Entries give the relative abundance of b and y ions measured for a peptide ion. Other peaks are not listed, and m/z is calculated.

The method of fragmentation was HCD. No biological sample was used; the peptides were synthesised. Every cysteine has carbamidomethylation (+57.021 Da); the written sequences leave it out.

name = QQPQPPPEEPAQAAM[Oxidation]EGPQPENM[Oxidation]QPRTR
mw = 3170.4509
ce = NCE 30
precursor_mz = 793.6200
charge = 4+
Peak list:
[175.119, 24] y(1)
[257.124, 50] b(2)
[482.236, 54] b(4)
[572.780, 53] y(9)++
[579.289, 27] b(5)
[685.336, 51] y(11)++
[713.846, 100] y(12)++
[778.368, 45] y(13)++
[851.885, 36] y(14)++
[887.404, 84] y(15)++
[922.923, 74] y(16)++
[986.952, 40] y(17)++
[1022.470, 26] y(18)++
[1031.479, 69] b(9)
[1070.997, 32] y(19)++
[1128.532, 23] b(10)
END

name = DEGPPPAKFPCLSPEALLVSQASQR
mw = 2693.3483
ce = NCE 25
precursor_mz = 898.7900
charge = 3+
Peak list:
[175.119, 10] y(1)
[245.077, 4] b(2)
[302.098, 4] b(3)
[303.178, 9] y(2)
[390.210, 27] y(3)
[399.151, 8] b(4)
[461.247, 24] y(4)
[496.204, 4] b(5)
[589.305, 27] y(5)
[598.774, 4] b(11)++
[649.857, 63] y(12)++
[655.316, 9] b(12)++
[664.294, 4] b(7)
[676.337, 100] y(6)
[693.373, 8] y(13)++
[698.832, 25] b(13)++
[747.358, 3] b(14)++
[775.406, 84] y(7)
[792.389, 6] b(8)
[811.880, 13] b(15)++
[847.398, 45] b(16)++
[878.457, 8] y(16)++
[888.490, 54] y(8)
[903.940, 50] b(17)++
[939.457, 16] b(9)
[951.991, 7] y(17)++
[960.482, 28] b(18)++
[1001.574, 26] y(9)
[1010.016, 8] b(19)++
[1053.532, 5] b(20)++
[1072.611, 8] y(10)
[1100.083, 2] y(20)++
[1148.609, 6] y(21)++
[1153.080, 7] b(22)++
[1196.596, 4] b(23)++
[1197.136, 3] y(22)++
[1201.654, 4] y(11)
[1298.706, 39] y(12)
[1309.625, 13] b(12)
[1385.738, 9] y(13)
[1396.657, 32] b(13)
END

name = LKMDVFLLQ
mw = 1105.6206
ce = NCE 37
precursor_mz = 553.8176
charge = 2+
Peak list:
[147.076, 100] y(1)
[242.186, 7] b(2)
[260.160, 32] y(2)
[367.699, 1] b(6)++
[373.227, 4] b(3)
[488.254, 9] b(4)
[587.322, 10] b(5)
[734.391, 19] b(6)
[847.475, 14] b(7)
[960.559, 2] b(8)
[993.544, 1] y(8)
END

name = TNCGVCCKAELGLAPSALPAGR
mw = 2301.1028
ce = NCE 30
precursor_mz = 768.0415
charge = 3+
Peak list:
[175.119, 2] y(1)
[216.098, 4] b(2)
[232.140, 1] y(2)
[257.161, 1] y(5)++
[303.178, 1] y(3)
[376.129, 2] b(3)
[384.722, 16] y(8)++
[400.230, 14] y(4)
[420.240, 1] y(9)++
[433.150, 1] b(4)
[513.314, 3] y(5)
[526.210, 1] b(9)++
[532.218, 3] b(5)
[584.352, 5] y(6)
[590.731, 1] b(10)++
[647.273, 1] b(11)++
[671.383, 8] y(7)
[675.784, 2] b(12)++
[692.249, 1] b(6)
[768.436, 100] y(8)
[839.473, 10] y(9)
[952.557, 1] y(10)
[1009.579, 5] y(11)
[1051.412, 1] b(9)
[1122.663, 1] y(12)
[1180.454, 1] b(10)
[1293.538, 1] b(11)
[1350.560, 1] b(12)
[1534.681, 1] b(14)
END

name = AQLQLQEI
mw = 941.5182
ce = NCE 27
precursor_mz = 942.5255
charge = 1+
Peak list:
[132.102, 9] y(1)
[200.103, 100] b(2)
[261.145, 8] y(2)
[313.187, 87] b(3)
[389.203, 20] y(3)
[441.246, 97] b(4)
[502.287, 23] y(4)
[554.330, 99] b(5)
[630.346, 16] y(5)
[682.388, 46] b(6)
[743.430, 16] y(6)
[811.431, 52] b(7)
END

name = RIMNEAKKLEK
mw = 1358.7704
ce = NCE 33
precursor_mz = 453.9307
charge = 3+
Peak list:
[147.113, 57] y(1)
[201.120, 2] b(3)++
[258.142, 23] b(4)++
[270.192, 30] b(2)
[276.155, 15] y(2)
[322.663, 4] b(5)++
[323.218, 6] y(5)++
[358.737, 25] y(6)++
[389.239, 36] y(3)
[401.233, 46] b(3)
[422.229, 1] b(7)++
[423.258, 2] y(7)++
[480.280, 3] y(8)++
[486.276, 22] b(8)++
[515.276, 90] b(4)
[517.334, 47] y(4)
[542.818, 38] b(9)++
[545.800, 2] y(9)++
[602.342, 1] y(10)++
[607.340, 41] b(10)++
[644.318, 100] b(5)
[645.429, 33] y(5)
[715.356, 45] b(6)
[716.466, 15] y(6)
[843.451, 33] b(7)
[959.552, 3] y(8)
[971.545, 5] b(8)
END

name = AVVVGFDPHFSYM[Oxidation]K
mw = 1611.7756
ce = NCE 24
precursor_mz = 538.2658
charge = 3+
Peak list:
[147.113, 2] y(1)
[171.113, 47] b(2)
[270.181, 31] b(3)
[294.148, 2] y(2)
[369.250, 5] b(4)
[414.689, 3] y(6)++
[426.271, 1] b(5)
[457.212, 1] y(3)
[463.215, 54] y(7)++
[520.729, 4] y(8)++
[544.244, 4] y(4)
[573.340, 1] b(6)
[594.263, 9] y(9)++
[622.774, 100] y(10)++
[672.308, 80] y(11)++
[688.366, 1] b(7)
[691.312, 5] y(5)
[721.842, 64] y(12)++
[771.376, 1] y(13)++
[828.371, 2] y(6)
[925.424, 14] y(7)
[1040.451, 3] y(8)
[1187.519, 1] y(9)
[1244.541, 4] y(10)
[1343.609, 1] y(11)
END

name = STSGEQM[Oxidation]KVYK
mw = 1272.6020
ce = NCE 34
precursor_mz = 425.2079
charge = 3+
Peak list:
[147.113, 100] y(1)
[189.087, 35] b(2)
[310.176, 54] y(2)
[409.245, 20] y(3)
[499.752, 22] y(8)++
[537.340, 19] y(4)
[543.268, 28] y(9)++
[684.375, 12] y(5)
[812.433, 11] y(6)
[998.498, 5] y(8)
END

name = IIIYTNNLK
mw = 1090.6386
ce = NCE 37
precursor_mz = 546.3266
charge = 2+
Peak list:
[147.113, 9] y(1)
[227.175, 100] b(2)
[260.197, 13] y(2)
[340.259, 3] b(3)
[374.240, 28] y(3)
[376.701, 1] y(6)++
[488.283, 28] y(4)
[589.330, 60] y(5)
[752.394, 77] y(6)
[832.456, 1] b(7)
[865.478, 70] y(7)
[978.562, 8] y(8)
END

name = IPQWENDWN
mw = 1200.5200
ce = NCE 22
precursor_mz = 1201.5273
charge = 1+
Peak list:
[525.282, 21] b(4)
[654.325, 30] b(5)
[768.367, 17] b(6)
[863.332, 35] y(6)
[883.394, 88] b(7)
[991.390, 28] y(7)
[1069.474, 100] b(8)
[1088.443, 44] y(8)
END

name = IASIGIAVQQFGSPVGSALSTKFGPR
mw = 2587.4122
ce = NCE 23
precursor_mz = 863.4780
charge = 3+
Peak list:
[175.119, 11] y(1)
[185.128, 17] b(2)
[272.160, 22] b(3)
[442.266, 19] b(5)
[555.350, 15] b(6)
[604.357, 7] y(5)
[626.387, 9] b(7)
[658.870, 17] y(13)++
[702.386, 16] y(14)++
[725.456, 12] b(8)
[730.896, 27] y(15)++
[792.436, 35] y(7)
[804.431, 49] y(16)++
[868.460, 43] y(17)++
[932.489, 78] y(18)++
[982.023, 63] y(19)++
[1017.542, 100] y(20)++
[1074.084, 29] y(21)++
[1102.595, 67] y(22)++
[1128.641, 16] b(11)
[1130.620, 17] b(23)++
[1202.653, 19] y(24)++
END

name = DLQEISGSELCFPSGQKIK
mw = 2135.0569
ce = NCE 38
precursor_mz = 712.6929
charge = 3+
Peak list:
[147.113, 9] y(1)
[229.118, 25] b(2)
[260.197, 7] y(2)
[357.177, 18] b(3)
[379.232, 5] y(7)++
[388.292, 10] y(3)
[452.766, 1] y(8)++
[486.219, 13] b(4)
[516.350, 2] y(4)
[532.781, 2] y(9)++
[573.372, 11] y(5)
[589.324, 1] y(10)++
[660.404, 11] y(6)
[697.361, 2] y(12)++
[725.872, 3] y(13)++
[757.457, 100] y(7)
[769.388, 5] y(14)++
[904.525, 31] y(8)
[1064.556, 28] y(9)
[1177.640, 12] y(10)
[1306.682, 4] y(11)
[1393.714, 1] y(12)
[1450.736, 3] y(13)
[1537.768, 4] y(14)
END